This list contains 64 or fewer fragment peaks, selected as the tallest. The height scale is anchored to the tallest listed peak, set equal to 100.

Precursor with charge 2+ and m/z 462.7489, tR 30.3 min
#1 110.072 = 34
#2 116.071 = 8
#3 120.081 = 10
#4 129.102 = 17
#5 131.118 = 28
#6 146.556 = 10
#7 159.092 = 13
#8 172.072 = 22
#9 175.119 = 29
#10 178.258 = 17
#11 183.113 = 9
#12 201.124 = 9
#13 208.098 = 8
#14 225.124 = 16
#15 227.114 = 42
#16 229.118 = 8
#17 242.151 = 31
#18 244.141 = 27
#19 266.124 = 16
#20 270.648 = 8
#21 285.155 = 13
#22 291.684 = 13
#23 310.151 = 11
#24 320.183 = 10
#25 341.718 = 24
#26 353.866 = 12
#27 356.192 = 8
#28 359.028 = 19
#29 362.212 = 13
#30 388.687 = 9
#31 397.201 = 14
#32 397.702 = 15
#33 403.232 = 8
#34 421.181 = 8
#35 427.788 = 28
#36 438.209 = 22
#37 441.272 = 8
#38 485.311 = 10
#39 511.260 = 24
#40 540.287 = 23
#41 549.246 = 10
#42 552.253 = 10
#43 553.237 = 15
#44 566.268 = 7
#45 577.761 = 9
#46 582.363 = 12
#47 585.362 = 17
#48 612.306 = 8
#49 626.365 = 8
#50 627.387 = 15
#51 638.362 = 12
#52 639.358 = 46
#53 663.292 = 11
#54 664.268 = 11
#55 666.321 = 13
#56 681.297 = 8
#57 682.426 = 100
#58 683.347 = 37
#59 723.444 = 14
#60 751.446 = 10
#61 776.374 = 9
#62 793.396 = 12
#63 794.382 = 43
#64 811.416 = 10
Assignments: y(4)+ (511.260), y(5)+ +T (612.306), y(6)+ +A (683.347), y(7)+ +Q (811.416), b(2)+ +IQ (242.151), b(7)+ (793.396), b(7)++ (397.201), y(2)-NH3+ (229.118), y(3)-H2O+ (356.192), y(6)-NH3+ (666.321), y(7)-NH3+ (794.382), b(2)-NH3+ (225.124), b(7)-NH3+ (776.374), b(7)-NH3++ (388.687), ATH internal (310.151), QATH internal (438.209), immonium H (110.072)
Match: IQATHQNL, 99%
Chemical formula: C39H65N13O13 | Precursor error: +0.8 ppm | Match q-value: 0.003 | Protein: HAUS augmin-like complex subunit 7 (HAUS7, Q99871) | Organism: Homo sapiens | Observed mass: 923.483 Da

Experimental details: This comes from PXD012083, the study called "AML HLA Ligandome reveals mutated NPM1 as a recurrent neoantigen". The sample was prepared from Homo sapiens. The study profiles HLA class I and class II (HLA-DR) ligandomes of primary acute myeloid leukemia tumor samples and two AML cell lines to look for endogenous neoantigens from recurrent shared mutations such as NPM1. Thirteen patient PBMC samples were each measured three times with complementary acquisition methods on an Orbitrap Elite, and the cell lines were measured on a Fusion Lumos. Sample conditions: clinical group: acute myeloid leukemia; extract: HLA-bound peptides (immunoprecipitation). The peptides went into the measurement without being digested by a protease. The technique used to fragment the peptides was HCD.